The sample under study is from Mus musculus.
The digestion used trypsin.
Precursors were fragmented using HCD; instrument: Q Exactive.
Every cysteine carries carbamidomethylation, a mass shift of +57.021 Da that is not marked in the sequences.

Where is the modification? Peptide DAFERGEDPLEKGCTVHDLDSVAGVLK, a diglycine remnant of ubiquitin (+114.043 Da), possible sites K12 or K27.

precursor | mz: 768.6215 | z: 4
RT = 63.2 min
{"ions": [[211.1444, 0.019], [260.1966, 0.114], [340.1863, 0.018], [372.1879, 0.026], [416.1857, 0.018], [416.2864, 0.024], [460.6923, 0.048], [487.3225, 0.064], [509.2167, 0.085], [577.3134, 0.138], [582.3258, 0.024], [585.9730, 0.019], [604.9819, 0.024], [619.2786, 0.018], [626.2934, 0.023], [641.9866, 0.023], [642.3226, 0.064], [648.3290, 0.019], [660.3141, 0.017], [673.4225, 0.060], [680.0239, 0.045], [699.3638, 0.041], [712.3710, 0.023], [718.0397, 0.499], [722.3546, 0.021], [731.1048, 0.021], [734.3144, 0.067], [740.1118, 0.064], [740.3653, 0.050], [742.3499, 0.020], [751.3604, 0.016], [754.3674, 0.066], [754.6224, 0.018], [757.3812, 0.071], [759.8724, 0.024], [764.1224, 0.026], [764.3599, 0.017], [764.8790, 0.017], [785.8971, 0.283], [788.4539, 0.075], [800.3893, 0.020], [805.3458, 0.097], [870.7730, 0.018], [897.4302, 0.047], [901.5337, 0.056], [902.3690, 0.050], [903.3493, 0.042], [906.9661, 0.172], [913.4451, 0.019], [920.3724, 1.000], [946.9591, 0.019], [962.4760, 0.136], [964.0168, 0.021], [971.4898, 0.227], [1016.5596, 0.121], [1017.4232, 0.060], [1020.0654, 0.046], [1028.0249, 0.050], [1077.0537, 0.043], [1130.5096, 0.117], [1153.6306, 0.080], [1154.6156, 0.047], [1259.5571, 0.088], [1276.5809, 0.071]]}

y11 2+ at 577.3134, y15 2+ at 785.8971 and y10 at 1016.5596 can be explained by K12 but not by K27. The modification is on K12: DAFERGEDPLEK(+114.04)GCTVHDLDSVAGVLK.

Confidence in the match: 99%
Labelled peaks:
| m/z | ion |
|---|---|
| 260.20 | y2 |
| 416.29 | y4 |
| 487.32 | y5 |
| 673.42 | y7 |
| 788.45 | y8 |
| 901.53 | y9 |
| 1016.56 | y10 |
| 577.31 | y11 2+ |
| 757.38 | y14 2+ |
| 785.90 | y15 2+ |
| 906.97 | y16 2+ |
| 604.98 | y16 3+ |
| 971.49 | y17 2+ |
| 1028.02 | y18 2+ |
| 718.04 | y19 3+ |
| 913.45 | y24 3+ |
| 962.48 | y25 3+ |
| 619.28 | b5 |
| 805.35 | b7 |
| 920.37 | b8 |
| 460.69 | b8 2+ |
| 1017.42 | b9 |
| 509.22 | b9 2+ |
| 1130.51 | b10 |
| 1259.56 | b11 |
| 902.37 | b8-H2O |
| 903.35 | b8-NH3 |
| 742.35 | b12-H2O 2+ |
| 764.12 | p-H2O 4+ |
| 764.36 | p-NH3 4+ |
| 211.14 | internal PL |
| 340.19 | internal PLE |
| 372.19 | internal EK(+114.04) |
| 582.33 | internal PLEK(+114.04) |